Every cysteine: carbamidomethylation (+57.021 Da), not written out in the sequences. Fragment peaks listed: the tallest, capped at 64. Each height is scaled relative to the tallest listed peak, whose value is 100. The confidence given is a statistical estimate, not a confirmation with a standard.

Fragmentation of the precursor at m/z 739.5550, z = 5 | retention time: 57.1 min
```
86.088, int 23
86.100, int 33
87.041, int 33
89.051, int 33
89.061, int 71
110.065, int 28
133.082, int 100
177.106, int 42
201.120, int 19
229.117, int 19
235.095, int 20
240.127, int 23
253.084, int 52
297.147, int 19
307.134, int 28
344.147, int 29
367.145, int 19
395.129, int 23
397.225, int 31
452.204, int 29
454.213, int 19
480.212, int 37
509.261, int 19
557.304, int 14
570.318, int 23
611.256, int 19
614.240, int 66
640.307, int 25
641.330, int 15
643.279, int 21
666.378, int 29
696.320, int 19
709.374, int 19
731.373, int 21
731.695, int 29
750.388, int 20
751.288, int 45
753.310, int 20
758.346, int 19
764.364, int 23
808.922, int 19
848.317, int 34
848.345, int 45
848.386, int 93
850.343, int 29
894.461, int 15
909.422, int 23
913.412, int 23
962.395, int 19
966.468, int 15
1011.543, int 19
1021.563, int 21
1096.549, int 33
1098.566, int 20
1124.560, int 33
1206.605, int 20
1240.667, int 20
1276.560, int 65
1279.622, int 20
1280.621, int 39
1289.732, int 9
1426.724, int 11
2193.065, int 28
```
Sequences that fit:
1. HDNLYATLTLHHISMTLDDLLGGSLNPHCFCK (prob. 90%)
Elemental formula: C161H249N45O49S3; Monoisotopic mass: 3692.7538 Da; Mass error: -4.1 ppm; Taxon: Helicobacter pylori; Stretches of unproven order: H1-L4, A6-H11, H12-S14, M15-L21, G22-L25, F30-K32
What each peak is: y3 454.213, y4 614.240, y5 751.288, y6 848.345, y7 962.395, y11 1276.560, b4 480.212, b5 643.279, b11 1279.622, b14(2+) 808.922, b6-H2O 696.320, b10-H2O 1124.560

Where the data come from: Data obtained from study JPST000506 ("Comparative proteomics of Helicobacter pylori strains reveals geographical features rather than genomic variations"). The protease here was trypsin.